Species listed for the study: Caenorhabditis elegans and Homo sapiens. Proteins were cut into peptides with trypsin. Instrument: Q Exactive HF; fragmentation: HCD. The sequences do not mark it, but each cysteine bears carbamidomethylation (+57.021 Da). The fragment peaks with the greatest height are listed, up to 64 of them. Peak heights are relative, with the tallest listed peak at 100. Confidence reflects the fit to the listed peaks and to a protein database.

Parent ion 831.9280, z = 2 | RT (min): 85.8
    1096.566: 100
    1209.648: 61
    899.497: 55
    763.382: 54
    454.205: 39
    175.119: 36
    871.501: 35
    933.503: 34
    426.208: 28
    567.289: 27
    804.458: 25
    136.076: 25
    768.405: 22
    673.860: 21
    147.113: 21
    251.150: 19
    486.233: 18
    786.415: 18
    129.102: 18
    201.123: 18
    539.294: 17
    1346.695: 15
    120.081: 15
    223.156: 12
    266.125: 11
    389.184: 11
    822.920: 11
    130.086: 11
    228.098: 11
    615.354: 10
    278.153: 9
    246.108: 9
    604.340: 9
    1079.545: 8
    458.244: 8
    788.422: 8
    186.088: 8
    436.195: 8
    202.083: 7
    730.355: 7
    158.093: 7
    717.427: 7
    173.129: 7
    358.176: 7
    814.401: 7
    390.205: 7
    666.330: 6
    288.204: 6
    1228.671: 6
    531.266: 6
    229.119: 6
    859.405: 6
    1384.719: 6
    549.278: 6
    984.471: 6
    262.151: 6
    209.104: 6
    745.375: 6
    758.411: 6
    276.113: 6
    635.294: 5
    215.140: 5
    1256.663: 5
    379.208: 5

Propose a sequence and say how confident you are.
1. STGAHLYESLTLQSR (99%)

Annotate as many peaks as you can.
136.076 is Y immonium | 158.093 is y1-NH3+ | 173.129 is int(SL-CO) | 175.119 is y1+ | 201.123 is int(SL) | 209.104 is int(AH) | 215.140 is int(LT) | 223.156 is int(HL-CO) | 228.098 is b3-H2O+ | 246.108 is b3+ | 251.150 is int(HL) | 262.151 is y2+ | 266.125 is int(GAH) | 379.208 is int(GAHL) | 426.208 is a5+ | 436.195 is b5-H2O+ | 454.205 is b5+ | 458.244 is y8-H2O++ | 539.294 is a6+ | 549.278 is b6-H2O+ | 567.289 is b6+ | 604.340 is y5+ | 673.860 is y11++ | 717.427 is y6+ | 730.355 is b7+ | 804.458 is y7+ | 822.920 is parent-H2O++ | 933.503 is y8+ | 1079.545 is y9-NH3+ | 1096.566 is y9+ | 1209.648 is y10+

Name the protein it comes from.
Innexin (inx-13, O44887, Caenorhabditis elegans), residues 154 to 168.